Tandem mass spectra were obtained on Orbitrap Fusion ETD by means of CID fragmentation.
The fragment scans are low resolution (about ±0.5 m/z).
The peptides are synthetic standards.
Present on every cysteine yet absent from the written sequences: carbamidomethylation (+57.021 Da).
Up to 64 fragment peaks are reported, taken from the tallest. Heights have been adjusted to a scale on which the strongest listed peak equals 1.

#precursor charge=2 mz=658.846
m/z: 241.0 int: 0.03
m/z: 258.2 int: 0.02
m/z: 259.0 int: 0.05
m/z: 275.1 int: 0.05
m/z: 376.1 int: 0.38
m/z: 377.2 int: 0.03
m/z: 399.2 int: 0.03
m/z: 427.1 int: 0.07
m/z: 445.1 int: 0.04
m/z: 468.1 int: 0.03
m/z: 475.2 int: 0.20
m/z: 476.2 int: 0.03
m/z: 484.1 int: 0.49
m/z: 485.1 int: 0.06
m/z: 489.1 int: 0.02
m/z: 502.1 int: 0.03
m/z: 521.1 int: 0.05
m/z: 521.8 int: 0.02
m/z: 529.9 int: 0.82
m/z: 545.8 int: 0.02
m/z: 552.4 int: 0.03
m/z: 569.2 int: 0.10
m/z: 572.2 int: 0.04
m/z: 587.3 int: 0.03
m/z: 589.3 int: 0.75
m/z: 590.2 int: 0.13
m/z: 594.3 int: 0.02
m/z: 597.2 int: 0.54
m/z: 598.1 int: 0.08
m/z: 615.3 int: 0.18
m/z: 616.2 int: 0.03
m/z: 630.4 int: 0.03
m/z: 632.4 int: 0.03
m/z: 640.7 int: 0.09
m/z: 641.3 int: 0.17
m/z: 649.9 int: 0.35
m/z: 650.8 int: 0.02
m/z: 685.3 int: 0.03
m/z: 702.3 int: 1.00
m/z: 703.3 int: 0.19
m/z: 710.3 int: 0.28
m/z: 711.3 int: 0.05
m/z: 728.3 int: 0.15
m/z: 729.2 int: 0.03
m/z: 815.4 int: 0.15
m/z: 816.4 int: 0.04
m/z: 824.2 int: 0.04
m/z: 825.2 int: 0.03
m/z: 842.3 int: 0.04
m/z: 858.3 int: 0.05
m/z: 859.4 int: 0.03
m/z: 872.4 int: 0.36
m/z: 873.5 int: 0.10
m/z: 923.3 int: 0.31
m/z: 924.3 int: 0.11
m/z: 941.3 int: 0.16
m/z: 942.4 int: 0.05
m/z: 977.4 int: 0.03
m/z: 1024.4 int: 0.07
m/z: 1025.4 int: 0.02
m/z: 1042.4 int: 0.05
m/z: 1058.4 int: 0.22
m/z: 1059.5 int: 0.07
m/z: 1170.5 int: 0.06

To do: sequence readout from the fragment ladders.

Precursor at m/z 658.846 and 2+, hence neutral mass 1315.677 Da.

The y ions, taken from the C-terminus, build up from water plus a proton (19.018):
y2 275.1: +256.1 = a mass that would fit K/Q + K/Q
y3 376.1: +101.0 = T
y4 475.2: +99.1 = V
y5 589.3: +114.1 = N
y6 702.3: +113.0 = L/I
y7 815.4: +113.1 = L/I
y8 872.4: +57.0 = G
y9 1058.4: +186.0 = W
Last y ion to MH+: 258.3 = a mass that would fit E + E

We read the b series from the N-terminus, starting from a proton (1.007):
b2 259.0: +258.0 = a mass that would fit E + E
b3 445.1: +186.1 = W
b4 502.1: +57.0 = G
b5 615.3: +113.2 = L/I
b6 728.3: +113.0 = L/I
b7 842.3: +114.0 = N
b8 941.3: +99.0 = V
b9 1042.4: +101.1 = T
b10 1170.5: +128.1 = K/Q
MH+ minus water minus the last b ion: 128.2 = K/Q

Result: (258.0 Da)WGLLNVT(K/Q)(K/Q), incomplete where a mass is shown. L = Leu or Ile.

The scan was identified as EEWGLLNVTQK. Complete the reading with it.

258.0 = EE (calculated 258.085)
Its calculated mass is 1315.677 Da, and the precursor gives 1315.677.

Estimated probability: 99%
Fragment matches:
702.3 y6
529.9 y9^2
589.3 y5
597.2 b5-18
484.1 b4-18
376.1 y3
872.4 y8
649.9 prec-18^2
923.3 b8-18
710.3 b6-18
1058.4 y9
475.2 y4
703.3 y6 isotope
615.3 b5
941.3 b8
815.4 y7
728.3 b6
590.2 y5 isotope
924.3 b8-18 isotope
873.5 y8 isotope
598.1 b5-18 isotope
1024.4 b9-18
1059.5 y9 isotope
427.1 b3-18
1170.5 b10
711.3 b6-18 isotope
259.0 b2
1042.4 b9
275.1 y2
942.4 b8 isotope
842.3 b7
445.1 b3
816.4 y7 isotope
572.2 y5-17
824.2 b7-18
729.2 b6 isotope
377.2 y3 isotope
685.3 y6-17
241.0 b2-18
476.2 y4 isotope
616.2 b5 isotope
502.1 b4
258.2 y2-17
594.3 y10^2